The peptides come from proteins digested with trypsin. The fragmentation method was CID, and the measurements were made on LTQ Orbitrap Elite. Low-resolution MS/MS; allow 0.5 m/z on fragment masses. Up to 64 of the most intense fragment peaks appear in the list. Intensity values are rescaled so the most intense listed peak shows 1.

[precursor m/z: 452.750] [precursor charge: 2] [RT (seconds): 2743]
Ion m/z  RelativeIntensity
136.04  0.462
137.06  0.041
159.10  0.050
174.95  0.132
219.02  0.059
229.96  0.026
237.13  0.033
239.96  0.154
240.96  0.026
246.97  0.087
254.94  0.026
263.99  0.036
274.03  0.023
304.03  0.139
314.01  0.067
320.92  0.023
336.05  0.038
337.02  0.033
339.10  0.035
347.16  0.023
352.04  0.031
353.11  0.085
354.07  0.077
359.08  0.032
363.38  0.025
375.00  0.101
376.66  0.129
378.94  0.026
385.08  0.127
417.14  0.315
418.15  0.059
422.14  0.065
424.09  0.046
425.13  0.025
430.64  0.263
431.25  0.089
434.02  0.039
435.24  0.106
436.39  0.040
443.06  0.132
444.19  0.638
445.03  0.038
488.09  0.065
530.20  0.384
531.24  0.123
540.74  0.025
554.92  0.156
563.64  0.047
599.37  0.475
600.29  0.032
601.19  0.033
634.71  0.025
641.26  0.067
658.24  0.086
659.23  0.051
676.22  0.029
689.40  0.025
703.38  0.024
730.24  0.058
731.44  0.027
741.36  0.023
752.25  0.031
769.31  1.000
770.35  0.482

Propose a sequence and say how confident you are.
MDKLLER (confidence 95%)

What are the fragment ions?
y4 530.20; y3 417.14; y2 304.03; y1 174.95; y4 isotope 531.24; b3 375.00; b2 246.97; y5 658.24; y5-NH3 641.26; b4 488.09; y3 isotope 418.15; a2 219.02; b6 730.24; b5 601.19; b6 isotope 731.44